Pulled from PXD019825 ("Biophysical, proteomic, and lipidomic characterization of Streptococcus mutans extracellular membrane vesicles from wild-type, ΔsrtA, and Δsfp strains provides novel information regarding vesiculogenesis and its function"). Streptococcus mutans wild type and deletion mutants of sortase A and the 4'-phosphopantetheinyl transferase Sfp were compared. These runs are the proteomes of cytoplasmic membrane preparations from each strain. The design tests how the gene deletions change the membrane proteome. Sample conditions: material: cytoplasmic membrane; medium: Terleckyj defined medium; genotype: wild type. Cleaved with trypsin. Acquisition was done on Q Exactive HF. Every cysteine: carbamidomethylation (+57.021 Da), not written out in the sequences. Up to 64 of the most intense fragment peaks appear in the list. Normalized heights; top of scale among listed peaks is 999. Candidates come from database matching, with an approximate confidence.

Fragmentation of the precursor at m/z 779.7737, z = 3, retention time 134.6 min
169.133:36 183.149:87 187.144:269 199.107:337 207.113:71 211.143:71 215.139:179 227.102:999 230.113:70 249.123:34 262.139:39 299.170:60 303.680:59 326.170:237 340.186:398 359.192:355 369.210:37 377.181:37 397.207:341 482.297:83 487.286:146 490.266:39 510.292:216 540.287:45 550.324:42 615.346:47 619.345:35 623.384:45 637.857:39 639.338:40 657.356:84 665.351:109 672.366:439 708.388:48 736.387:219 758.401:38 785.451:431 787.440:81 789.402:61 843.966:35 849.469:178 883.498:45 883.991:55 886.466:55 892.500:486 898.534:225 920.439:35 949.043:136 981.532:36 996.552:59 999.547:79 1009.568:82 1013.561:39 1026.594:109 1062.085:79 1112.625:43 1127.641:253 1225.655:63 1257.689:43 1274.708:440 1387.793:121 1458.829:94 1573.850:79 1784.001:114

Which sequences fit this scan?
LTPELPLDAIFTQILGQKPDK
Probability: 99%
Alternatives: none in contention

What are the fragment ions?
183.149	LP-CO internal
187.144	a2
199.107	TP internal
211.143	LP internal
215.139	b2
227.102	PE internal
230.113	TQ internal
249.123	FT internal
262.139	y2
299.170	y5-H2O^2
326.170	PLD internal
340.186	PEL internal
359.192	y3
377.181	FTQ internal
397.207	PLDA internal
487.286	y4
490.266	IFTQ internal
510.292	PLDAI internal
550.324	PELPL internal
615.346	y5
637.857	y11^2
657.356	PLDAIF internal
665.351	PELPLD internal
672.366	y6
785.451	y7
843.966	y15^2
883.498	y16-H2O^2
883.991	y16-NH3^2
892.500	y16^2
898.534	y8
949.043	y17^2
1009.568	y9-NH3
1013.561	y18^2
1026.594	y9
1062.085	y19^2
1127.641	y10
1257.689	y11-NH3
1274.708	y11
1387.793	y12
1458.829	y13
1573.850	y14
1784.001	y16

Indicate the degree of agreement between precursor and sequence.
The theoretical value, m/z 779.7737, yields a relative error of +0.1 ppm.

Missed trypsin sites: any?
No missed cleavages.

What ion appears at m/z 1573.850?
The ion observed at m/z 1573.850 is y14. It represents the last 14 residues (DAIFTQILGQKPDK), charge 1+.

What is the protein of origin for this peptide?
Endopeptidase (IGS65_006990, A0AAX1K123), residues 223 to 243 (shared; other genes: 1).